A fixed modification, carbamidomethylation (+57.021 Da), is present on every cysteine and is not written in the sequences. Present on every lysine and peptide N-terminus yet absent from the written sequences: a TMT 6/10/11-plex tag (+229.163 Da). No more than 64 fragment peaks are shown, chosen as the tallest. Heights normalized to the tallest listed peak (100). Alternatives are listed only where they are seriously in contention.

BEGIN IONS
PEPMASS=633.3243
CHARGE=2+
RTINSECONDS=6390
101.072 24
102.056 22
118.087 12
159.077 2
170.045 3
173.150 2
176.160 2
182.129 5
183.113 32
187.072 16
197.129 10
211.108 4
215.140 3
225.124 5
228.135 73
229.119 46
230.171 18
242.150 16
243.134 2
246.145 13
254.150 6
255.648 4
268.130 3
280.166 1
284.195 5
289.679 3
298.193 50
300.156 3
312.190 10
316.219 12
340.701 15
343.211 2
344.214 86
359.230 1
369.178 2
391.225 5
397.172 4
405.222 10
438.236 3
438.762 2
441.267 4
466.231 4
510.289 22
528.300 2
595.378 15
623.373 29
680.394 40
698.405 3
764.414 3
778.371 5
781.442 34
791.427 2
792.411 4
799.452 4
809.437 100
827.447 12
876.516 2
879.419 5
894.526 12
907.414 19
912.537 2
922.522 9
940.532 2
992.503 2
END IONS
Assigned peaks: 101.07 (Q immonium), 102.06 (E immonium), 118.09 (y1), 159.08 (internal GE-CO), 187.07 (internal GE), 215.14 (internal EI-CO), 225.12 (internal EI-H2O), 228.14 (y2-H2O), 229.12 (y2-NH3), 230.17 (intact tag), 242.15 (internal IQ), 243.13 (internal EI), 246.15 (y2), 300.16 (internal LGE), 316.22 (a1), 344.21 (b1), 359.23 (y3), 441.27 (b2), 510.29 (b3-H3PO4), 623.37 (b4-H3PO4), 680.39 (b5-H3PO4), 778.37 (b5), 809.44 (b6-H3PO4), 879.42 (a6), 907.41 (b6), 922.52 (b7-H3PO4)
Top hit: NPS[+79.9663]LGEIQV
Confidence: 0.99
Elemental formula: C49[13C]4H90N12[15N]O20P
Monoisotopic mass: 1264.6267 Da
Error: +5.8 ppm
Explained intensity: 67%
Source protein: Neurotensin receptor type 2 (Ntsr2, P70310)
Order not fixed by the main ion series: S3-G5

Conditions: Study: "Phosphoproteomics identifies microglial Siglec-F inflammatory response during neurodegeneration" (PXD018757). This sample is of Mus musculus origin. Recorded for this sample: method: TMT labelled, phosphopeptide enrichment, LC-MS/MS. Protease used: trypsin. Dissociation method: HCD.